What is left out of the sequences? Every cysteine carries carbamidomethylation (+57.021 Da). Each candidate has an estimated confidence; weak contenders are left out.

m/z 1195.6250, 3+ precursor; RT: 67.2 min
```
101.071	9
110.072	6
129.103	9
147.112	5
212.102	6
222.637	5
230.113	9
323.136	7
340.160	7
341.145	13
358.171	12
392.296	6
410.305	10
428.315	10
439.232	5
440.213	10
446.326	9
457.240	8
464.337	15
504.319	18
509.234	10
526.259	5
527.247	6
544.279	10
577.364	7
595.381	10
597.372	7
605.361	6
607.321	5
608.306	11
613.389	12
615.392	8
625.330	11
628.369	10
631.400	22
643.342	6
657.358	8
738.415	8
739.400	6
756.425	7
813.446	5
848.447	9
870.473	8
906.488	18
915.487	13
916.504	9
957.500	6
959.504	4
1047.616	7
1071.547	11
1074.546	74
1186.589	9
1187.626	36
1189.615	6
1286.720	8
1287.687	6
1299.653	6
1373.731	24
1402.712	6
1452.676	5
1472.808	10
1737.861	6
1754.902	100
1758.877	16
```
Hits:
- LKTASDFITKM[Oxidation]DYPKQTQVSVLPEGGETPLFK (confidence 90%)
Formula: C162H258N38O51S
Theoretical neutral mass: 3583.8484 Da
Intensity explained: 40%
Bond coverage: 10 of 31
Source protein: Gelsolin (GSN, P06396)
Protein positions: 359-390
Species: Homo sapiens
Neutral mass: 3583.853 Da
Order not shown by the fragments: L1-K15, Q16-Q18, P23-E24, G25-E27, P29-F31
Assigned peaks:
immonium Q: 101.071
y1-18: 129.103
y1: 147.112
internal-QTQ-18: 340.160
internal-PEGG: 341.145
internal-QTQ: 358.171
internal-QTQV: 457.240
y4: 504.319
y5: 605.361
y8: 848.447
y17-18(2+): 906.488
y17(2+): 915.487
b9-18: 959.504
y10: 1074.546
y11: 1187.626
prec-18(3+): 1189.615
y12: 1286.720
y13: 1373.731
y25-18(2+): 1402.712
y14: 1472.808
b15-18: 1737.861

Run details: The sample derives from Homo sapiens. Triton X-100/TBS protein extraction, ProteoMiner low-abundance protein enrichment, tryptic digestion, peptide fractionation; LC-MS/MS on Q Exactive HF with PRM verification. Experimental condition: material: liver tissue; method: LC-MS/MS, Q Exactive HF. The experiment used HCD for fragmentation.